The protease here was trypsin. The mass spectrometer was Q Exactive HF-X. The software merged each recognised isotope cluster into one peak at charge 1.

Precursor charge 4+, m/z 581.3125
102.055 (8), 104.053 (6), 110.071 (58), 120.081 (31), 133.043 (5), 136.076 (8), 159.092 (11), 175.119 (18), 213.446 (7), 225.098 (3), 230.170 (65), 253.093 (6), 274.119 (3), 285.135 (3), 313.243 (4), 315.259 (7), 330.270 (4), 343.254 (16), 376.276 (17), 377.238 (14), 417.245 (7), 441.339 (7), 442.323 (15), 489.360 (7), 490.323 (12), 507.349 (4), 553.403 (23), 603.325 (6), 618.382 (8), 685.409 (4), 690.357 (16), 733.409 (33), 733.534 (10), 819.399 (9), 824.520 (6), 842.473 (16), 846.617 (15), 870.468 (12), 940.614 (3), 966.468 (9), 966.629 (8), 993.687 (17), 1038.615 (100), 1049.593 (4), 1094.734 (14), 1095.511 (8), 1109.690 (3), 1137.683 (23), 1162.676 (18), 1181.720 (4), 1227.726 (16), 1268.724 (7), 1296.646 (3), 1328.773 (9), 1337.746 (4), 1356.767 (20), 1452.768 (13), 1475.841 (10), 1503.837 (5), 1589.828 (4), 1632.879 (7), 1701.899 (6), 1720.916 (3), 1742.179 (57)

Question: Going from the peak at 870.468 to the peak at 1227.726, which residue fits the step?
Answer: Gap: 357.258 | Match: lysine (K) with a TMT 6/10/11-plex tag | Residue mass: 357.258

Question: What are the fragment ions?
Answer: 102.06 Imm-E; 110.07 Imm-H; 120.08 Imm-F; 159.09 Imm-W; 175.12 y1; 230.17 tag ion; 377.24 b1; 417.25 y3; 490.32 b2; 603.33 y4; 618.38 b3; 690.36 y5; 733.41 b4; 819.40 y6; 842.47 a5; 870.47 b5; 966.47 y7; 1095.51 y8; 1227.73 b6; 1328.77 a7; 1356.77 b7; 1452.77 y9; 1475.84 a8; 1503.84 b8; 1589.83 y10; 1632.88 b9; 1701.90 b10-H2O

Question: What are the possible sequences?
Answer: {"(tmt)-FLQDHK(tmt)EFESWLER": "high, 99%"}

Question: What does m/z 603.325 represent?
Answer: Ion y4 is the peak at m/z 603.325: the last 4 residues (WLER), charge 1+.